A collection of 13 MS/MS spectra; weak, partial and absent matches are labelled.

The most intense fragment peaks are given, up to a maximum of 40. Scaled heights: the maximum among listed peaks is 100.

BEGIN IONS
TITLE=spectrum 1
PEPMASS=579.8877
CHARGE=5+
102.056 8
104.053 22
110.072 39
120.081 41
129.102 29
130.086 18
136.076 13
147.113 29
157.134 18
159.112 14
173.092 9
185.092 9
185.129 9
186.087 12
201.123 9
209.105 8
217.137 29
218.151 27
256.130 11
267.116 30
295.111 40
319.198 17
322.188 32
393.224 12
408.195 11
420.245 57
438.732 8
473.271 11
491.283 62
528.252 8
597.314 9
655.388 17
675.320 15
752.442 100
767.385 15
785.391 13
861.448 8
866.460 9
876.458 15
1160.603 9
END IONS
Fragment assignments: -
Plausible peptides: no reliable match
Precursor neutral mass: 2894.402 Da

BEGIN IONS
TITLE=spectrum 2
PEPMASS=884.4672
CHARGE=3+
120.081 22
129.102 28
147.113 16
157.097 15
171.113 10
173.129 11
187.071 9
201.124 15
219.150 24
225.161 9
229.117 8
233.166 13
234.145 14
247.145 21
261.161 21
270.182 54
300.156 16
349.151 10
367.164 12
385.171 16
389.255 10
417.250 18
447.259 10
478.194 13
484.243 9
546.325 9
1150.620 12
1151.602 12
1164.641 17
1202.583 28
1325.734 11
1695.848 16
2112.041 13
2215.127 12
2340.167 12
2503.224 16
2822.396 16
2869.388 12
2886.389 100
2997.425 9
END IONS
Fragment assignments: -
Plausible peptides: not identified
Precursor neutral mass: 2650.380 Da

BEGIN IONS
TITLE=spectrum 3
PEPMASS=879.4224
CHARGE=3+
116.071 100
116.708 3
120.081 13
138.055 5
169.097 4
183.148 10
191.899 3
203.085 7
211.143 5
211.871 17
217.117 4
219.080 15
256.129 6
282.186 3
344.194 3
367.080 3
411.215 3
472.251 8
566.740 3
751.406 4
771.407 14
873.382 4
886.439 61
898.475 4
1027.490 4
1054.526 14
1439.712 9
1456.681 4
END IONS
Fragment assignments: -
Plausible peptides: not identified
Precursor neutral mass: 2635.245 Da

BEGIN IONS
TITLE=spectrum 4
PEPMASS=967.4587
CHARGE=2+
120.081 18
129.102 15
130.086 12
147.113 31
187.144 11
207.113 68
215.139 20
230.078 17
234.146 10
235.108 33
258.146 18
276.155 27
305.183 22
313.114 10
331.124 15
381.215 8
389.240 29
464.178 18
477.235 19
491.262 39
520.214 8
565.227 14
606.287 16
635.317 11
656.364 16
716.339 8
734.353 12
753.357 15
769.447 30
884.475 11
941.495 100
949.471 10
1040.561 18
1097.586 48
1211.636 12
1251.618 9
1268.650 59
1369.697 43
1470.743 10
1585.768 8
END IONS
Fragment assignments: y9 (941.495), a2 (207.113), y13 (1268.650), y11 (1097.586), y14 (1369.697), b2 (235.108), y1 (147.113), y7 (769.447), y3 (389.240), y2 (276.155), b4 (464.178), y2-H2O (258.146), imm. F (120.081), y10 (1040.561), internal ND (230.078), y6 (656.364), y1-H2O (129.102), internal NDT (331.124), b5 (565.227), y12 (1211.636), y1-NH3 (130.086), y8 (884.475), y15 (1470.743), internal NDT-H2O (313.114), y13-NH3 (1251.618), internal LN(-17.03)GI (381.215), y16 (1585.768)
Plausible peptides:
#1 SFNDTTGNGVGDLN(-17.03)GIIEK (confidence 70%)
Precursor neutral mass: 1932.903 Da

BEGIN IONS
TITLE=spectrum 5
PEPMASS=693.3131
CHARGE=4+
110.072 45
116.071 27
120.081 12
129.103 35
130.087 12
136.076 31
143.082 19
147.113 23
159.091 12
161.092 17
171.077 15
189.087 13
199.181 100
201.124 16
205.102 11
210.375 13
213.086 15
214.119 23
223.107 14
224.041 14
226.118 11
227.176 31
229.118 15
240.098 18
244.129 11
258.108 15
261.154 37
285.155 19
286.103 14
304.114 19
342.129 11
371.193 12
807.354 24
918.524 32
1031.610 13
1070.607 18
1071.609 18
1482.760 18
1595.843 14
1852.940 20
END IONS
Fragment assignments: imm. H (110.072), imm. Y (136.076), y6 (807.354), b3 (304.114), a2 (161.092), b2-H2O (171.077), b3-H2O (286.103), b2 (189.087), imm. W (159.091), imm. F (120.081)
Plausible peptides:
#1 STDLIIC[+71.0371]SHDFYMEHVWTEESR as its M+1 isotope (confidence 55%)
Precursor neutral mass: 2769.223 Da (M+1 peak)

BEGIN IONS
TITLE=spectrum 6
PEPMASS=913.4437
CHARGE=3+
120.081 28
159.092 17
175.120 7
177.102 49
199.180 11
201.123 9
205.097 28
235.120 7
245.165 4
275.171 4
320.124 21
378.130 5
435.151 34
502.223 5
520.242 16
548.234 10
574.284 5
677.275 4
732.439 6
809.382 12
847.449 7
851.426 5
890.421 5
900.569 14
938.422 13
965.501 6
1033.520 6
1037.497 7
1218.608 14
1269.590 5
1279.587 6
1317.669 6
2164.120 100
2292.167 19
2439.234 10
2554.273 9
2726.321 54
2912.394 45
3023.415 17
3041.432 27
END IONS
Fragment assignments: -
Plausible peptides: unidentified
Precursor neutral mass: 2737.309 Da

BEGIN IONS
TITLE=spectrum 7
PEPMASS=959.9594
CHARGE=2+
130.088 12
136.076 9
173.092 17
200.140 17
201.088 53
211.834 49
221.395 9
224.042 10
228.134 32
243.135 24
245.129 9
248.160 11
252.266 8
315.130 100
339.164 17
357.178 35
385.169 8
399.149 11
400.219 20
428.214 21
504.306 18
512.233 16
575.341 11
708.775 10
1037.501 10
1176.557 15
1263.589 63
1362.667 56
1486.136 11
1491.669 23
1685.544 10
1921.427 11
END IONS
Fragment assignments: b3 (315.130), y11 (1263.589), y12 (1362.667), b2 (201.088), internal ENL (357.178), internal NL (228.134), internal LE (243.135), b4 (428.214), a4 (400.219), y4 (504.306), a2 (173.092), internal NL-CO (200.140), internal ENL-H2O (339.164), y10 (1176.557), y1-NH3 (130.088), y5 (575.341), y2 (248.160)
Plausible peptides:
#1 AENLEVSDEEVEAE(+14.02)LTK (confidence 85%)
Modifications: methylation on E14
Formula: C80H131N19O35
Cleavages seen: 9 of 16
From protein: Trigger factor (tig, A0AAX3RSR3)
Precursor neutral mass: 1917.904 Da
Residues whose order the peaks leave open: A1-E2, D8-E12, E14-L15, T16-K17

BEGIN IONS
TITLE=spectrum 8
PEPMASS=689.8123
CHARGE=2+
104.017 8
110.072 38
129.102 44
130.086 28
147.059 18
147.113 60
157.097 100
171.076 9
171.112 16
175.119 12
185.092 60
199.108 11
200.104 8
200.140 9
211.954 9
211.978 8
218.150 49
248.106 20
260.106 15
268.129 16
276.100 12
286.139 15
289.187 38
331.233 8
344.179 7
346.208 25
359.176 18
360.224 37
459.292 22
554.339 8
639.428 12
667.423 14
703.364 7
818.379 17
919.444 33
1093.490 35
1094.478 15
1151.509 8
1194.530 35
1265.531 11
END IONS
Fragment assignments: a2 (157.097), y1 (147.113), b2 (185.092), y2 (218.150), y1-H2O (129.102), y3 (289.187), y4 (360.224), y11 (1194.530), y10 (1093.490), y9 (919.444), y1-NH3 (130.086), y5 (459.292), internal TC[+71.0371]-CO (248.106), y8 (818.379), b3-H2O (268.129), internal VA (171.112), b3 (286.139), internal TC[+71.0371] (276.100), internal PT (199.108), y2-H2O (200.140), y7 (703.364)
Plausible peptides:
#1 SPTC[+71.0371]TDQ[+0.9840]DVAAAK (confidence 90%)
From protein: Manganese-dependent inorganic pyrophosphatase (ppaC, P37487)
Precursor neutral mass: 1377.610 Da

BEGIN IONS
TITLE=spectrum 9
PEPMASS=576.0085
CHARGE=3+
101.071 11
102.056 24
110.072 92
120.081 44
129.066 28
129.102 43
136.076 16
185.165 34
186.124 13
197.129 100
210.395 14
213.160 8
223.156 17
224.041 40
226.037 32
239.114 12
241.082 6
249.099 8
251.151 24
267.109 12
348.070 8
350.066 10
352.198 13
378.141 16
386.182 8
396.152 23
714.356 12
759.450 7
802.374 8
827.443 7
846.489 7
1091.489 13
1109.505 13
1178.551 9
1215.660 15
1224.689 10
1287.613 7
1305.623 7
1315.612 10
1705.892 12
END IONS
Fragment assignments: -
Plausible peptides: no confident match
Precursor neutral mass: 1725.004 Da

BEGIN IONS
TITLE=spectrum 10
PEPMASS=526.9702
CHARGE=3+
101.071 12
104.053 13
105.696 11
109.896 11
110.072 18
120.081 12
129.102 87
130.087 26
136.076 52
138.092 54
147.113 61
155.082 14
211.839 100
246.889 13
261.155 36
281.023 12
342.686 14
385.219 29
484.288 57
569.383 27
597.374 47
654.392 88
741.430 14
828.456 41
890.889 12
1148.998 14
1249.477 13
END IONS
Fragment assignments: y1-H2O (129.102), y1 (147.113), y2 (261.155), y6++ (385.219), y1-NH3 (130.087), imm. F (120.081)
Plausible peptides:
#1 KPLKN(+0.98)VEFTLFNK (confidence 50%)
#2 KPLKNVEFTLFNK as its M+1 isotope (confidence 15%)
#3 GVFSLNYKPKALNK (confidence 10%)
Precursor neutral mass: 1577.889 Da

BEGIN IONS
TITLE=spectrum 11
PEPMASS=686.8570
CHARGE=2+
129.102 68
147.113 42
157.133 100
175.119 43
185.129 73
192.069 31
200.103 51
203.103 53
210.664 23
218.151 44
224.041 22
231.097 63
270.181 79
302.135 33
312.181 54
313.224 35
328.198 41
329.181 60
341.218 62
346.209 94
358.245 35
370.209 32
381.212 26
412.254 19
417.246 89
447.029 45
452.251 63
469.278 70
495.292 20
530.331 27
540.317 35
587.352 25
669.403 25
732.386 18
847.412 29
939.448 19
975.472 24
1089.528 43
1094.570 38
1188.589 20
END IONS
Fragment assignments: a2 (157.133), b2 (185.129), y1 (175.119), y9 (1089.528), y7 (847.412), b4-NH3 (381.212), y8 (975.472), y10 (1188.589), y6 (732.386)
Plausible peptides:
#1 AIVNQDDE(+14.02)TVVR (confidence 50%)
#2 AIVNQDD(+14.02)ETVVR (confidence 35%)
The fragments leave the site open.
From protein: UDP-N-acetylmuramoylalanine--D-glutamate ligase (murD, Q03522)
Precursor neutral mass: 1371.699 Da

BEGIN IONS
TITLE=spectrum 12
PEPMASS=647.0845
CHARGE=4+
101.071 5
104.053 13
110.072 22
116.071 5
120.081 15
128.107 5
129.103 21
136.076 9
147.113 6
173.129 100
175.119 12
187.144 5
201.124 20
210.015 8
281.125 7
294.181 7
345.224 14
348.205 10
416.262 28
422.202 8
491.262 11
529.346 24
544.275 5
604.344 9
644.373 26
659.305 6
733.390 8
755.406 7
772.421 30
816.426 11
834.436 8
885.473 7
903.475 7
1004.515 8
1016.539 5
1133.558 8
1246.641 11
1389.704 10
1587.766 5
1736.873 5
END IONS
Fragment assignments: -
Plausible peptides: unidentified
Precursor neutral mass: 2584.309 Da

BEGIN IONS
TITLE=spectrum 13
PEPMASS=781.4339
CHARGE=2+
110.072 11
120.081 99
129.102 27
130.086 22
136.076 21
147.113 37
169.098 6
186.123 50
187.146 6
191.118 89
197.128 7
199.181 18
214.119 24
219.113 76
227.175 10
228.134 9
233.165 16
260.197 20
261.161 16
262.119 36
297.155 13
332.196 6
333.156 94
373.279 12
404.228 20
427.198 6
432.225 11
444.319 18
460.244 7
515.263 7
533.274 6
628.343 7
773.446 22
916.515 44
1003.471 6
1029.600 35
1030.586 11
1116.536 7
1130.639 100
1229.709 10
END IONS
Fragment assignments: y10 (1130.639), imm. F (120.081), b3 (333.156), a2 (191.118), b2 (219.113), internal NV-CO (186.123), y8 (916.515), y1 (147.113), internal FN (262.119), y9 (1029.600), y1-H2O (129.102), internal NV (214.119), y7 (773.446), y1-NH3 (130.086), a4 (404.228), y2 (260.197), internal LL-CO (199.181), y4 (444.319), y3 (373.279), b4 (432.225), y11 (1229.709), internal LL (227.175), b5-H2O (515.263), b6-H2O (628.343), b5 (533.274)
Plausible peptides:
#1 AFNVTLE(+14.02)NNTALLK (confidence 90%)
Modifications: methylation on E7
Formula: C70H116N18O22
Cleavages seen: 10 of 13
From protein: Manganese-dependent inorganic pyrophosphatase (ppaC, P37487)
Precursor neutral mass: 1560.853 Da
Residues whose order the peaks leave open: A1-F2, N8-T10

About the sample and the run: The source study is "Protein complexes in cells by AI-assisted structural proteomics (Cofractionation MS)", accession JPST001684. The material is from Bacillus subtilis subsp. subtilis str. 168. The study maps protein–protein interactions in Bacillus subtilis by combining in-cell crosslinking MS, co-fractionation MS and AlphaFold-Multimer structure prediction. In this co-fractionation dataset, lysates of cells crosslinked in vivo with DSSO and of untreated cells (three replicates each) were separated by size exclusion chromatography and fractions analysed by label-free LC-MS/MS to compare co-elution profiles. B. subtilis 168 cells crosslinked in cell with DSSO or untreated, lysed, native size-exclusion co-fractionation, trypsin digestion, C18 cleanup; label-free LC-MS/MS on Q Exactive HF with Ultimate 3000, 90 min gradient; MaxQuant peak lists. Proteins were proteolysed with trypsin.